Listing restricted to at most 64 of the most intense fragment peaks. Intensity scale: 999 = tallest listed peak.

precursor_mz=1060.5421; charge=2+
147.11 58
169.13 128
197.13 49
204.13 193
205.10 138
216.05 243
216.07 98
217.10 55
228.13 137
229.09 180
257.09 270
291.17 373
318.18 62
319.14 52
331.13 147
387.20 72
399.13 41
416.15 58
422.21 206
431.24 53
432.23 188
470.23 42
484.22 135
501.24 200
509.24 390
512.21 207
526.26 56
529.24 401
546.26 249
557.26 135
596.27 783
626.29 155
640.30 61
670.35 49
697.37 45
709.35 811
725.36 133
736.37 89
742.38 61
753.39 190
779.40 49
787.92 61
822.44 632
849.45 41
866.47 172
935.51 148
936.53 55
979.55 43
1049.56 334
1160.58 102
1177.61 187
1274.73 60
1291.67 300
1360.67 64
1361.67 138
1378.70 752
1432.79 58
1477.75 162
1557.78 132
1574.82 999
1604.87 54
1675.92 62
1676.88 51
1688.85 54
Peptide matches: {"FGINNPVSNQNIILSSMSGK": "secure, 99%"}
Modifications: none
Calculated monoisotopic mass: 2119.0732 Da
Precursor mass error: -1.7 ppm
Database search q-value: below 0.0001
Source protein: YfhO family protein (IGS65_007125, A0AAX1K1T0)
Residues: 714-733
Species: Streptococcus mutans
Stretches of unproven order: F1-G2
Ions assigned:
147.11  y1
169.13  int(PV-28)
197.13  int(PV)
204.13  y2
205.10  b2
228.13  int(IN)
229.09  int(NN)
291.17  y3
318.18  b3
422.21  y4
432.23  b4
470.23  int(NQNI)
509.24  y5
526.26  int(PVSNQ)
529.24  b5-17
546.26  b5
596.27  y6
626.29  b6-17
709.35  y7
725.36  b7-17
742.38  b7
779.40  y15-17^2
787.92  y15^2
822.44  y8
935.51  y9
1049.56  y10
1160.58  y11-17
1177.61  y11
1291.67  y12
1360.67  y13-18
1361.67  y13-17
1378.70  y13
1477.75  y14
1557.78  y15-17
1574.82  y15
1688.85  y16

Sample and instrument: The sample was sourced from Streptococcus mutans serotype C. Proteins were cut into peptides with trypsin. The spectra were recorded on Q Exactive HF.